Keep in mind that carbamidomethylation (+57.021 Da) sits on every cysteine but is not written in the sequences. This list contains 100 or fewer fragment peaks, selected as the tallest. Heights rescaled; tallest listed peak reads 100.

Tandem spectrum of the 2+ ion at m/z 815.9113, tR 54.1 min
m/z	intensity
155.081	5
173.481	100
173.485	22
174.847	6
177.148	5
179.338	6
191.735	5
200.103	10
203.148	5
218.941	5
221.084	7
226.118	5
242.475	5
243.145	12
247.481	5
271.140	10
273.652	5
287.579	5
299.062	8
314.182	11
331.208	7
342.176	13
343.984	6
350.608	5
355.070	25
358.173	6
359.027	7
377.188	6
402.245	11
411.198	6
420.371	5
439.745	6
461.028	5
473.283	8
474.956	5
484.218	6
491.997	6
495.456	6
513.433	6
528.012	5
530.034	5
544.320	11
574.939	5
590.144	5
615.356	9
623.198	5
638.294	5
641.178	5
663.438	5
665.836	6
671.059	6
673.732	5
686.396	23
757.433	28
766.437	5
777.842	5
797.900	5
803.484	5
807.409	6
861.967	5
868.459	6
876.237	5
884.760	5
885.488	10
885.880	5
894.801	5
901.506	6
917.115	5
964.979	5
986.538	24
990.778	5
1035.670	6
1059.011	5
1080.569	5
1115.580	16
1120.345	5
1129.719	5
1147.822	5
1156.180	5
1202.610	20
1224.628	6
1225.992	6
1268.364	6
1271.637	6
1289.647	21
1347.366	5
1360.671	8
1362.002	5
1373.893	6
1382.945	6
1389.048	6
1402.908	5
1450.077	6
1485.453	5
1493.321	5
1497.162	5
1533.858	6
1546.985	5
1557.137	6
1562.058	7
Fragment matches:
331.208  y3 +GVR
402.245  y4 +A
473.283  y5 +A
544.320  y6 +A
615.356  y7 +A
686.396  y8 +A
757.433  y9 +A
885.488  y10 +Q
986.538  y11 +T
1115.580  y12 +E
1202.610  y13 +S
1289.647  y14 +S
1360.671  y15 +A
200.103  b3 +GAA
271.140  b4 +A
342.176  b5 +A
314.182  y3-17
868.459  y10-17
1271.637  y14-18
411.198  b6-18
243.145  a4
Proposed peptide: GAAAASSETQAAAAAAGVR, probability 99%
Calculated monoisotopic mass: 1629.8071 Da
Precursor mass error: +0.6 ppm
Matched intensity: 32%
Bond coverage: 14 of 18
Measured neutral mass: 1629.808 Da

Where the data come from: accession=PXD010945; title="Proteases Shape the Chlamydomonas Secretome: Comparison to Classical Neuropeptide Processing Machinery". Species: Chlamydomonas reinhardtii. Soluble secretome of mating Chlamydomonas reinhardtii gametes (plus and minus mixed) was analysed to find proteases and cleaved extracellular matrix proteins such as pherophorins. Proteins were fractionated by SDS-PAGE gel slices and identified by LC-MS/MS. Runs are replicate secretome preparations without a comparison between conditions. Sample conditions: material: soluble secretome of mating gametes; extract: SDS-PAGE gel slice, tryptic digest. Digest: trypsin. Instrument: Orbitrap Fusion (fragmentation by HCD).